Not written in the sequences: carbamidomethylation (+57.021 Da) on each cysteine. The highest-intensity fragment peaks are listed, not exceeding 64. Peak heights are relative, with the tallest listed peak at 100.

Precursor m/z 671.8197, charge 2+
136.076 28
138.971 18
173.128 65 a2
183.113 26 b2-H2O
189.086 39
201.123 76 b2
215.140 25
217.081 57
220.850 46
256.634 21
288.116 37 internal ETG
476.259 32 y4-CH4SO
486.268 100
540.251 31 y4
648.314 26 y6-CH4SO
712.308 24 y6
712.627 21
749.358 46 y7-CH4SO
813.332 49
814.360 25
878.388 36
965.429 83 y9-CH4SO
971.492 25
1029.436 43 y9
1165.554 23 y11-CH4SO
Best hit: ISISETGDAM(+15.99)FR
Confidence in the match: high
Modifications: oxidation on M10; Theoretical neutral mass: 1341.6235 Da; Precursor error: +1.0 ppm; Matched intensity: 51%; Backbone bonds with an ion: 4 of 11; Source protein: Phosphoenolpyruvate-protein phosphotransferase (ptsI, A0A0H2ZMY1); Protein positions: 364-375; Organism: Streptococcus pneumoniae; Observed mass: 1341.625 Da

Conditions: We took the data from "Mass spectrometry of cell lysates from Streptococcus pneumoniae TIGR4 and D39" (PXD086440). Species in the dataset: Streptococcus pneumoniae TIGR4 and Streptococcus pneumoniae D39. Recorded for this sample: strain: D39; genotype: wild type; material: cell lysate; extract: size-exclusion fractions 4-5, >10 kDa, SDS-PAGE band. The proteins were cleaved with trypsin. Instrument | Q Exactive HF.